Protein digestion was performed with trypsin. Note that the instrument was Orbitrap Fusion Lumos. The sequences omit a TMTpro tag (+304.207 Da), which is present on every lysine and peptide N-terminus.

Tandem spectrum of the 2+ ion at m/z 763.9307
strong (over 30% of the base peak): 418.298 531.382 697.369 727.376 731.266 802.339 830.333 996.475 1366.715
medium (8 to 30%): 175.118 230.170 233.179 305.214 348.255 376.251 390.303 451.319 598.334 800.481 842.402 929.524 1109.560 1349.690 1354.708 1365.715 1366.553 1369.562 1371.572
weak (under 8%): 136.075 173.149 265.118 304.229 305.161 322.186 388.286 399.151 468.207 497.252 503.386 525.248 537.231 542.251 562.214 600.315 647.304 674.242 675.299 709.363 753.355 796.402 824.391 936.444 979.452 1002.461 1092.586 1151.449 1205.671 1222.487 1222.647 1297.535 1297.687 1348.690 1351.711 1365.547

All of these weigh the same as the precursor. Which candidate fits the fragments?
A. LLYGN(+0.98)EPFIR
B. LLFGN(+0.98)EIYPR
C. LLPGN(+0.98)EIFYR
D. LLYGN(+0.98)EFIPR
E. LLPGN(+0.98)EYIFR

Choice E, LLPGN(+0.98)EYIFR.

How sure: very strong, 99%
Identified fragments:
  175.12 y1
  322.19 y2
  598.33 y4
  727.38 y5
  842.40 y6
  996.48 y8
  1109.56 y9
  418.30 b1
  531.38 b2
  800.48 b5
  929.52 b6
  1092.59 b7
  1205.67 b8
  305.16 y2-17
  709.36 y5-18
  824.39 y6-18
  979.45 y8-17
  390.30 a1
  503.39 a2
  399.15 int. PGN(+0.98)E
  562.21 int. PGN(+0.98)EY
  675.30 int. PGN(+0.98)EYI
  136.08 imm. Y
  305.21 tag ion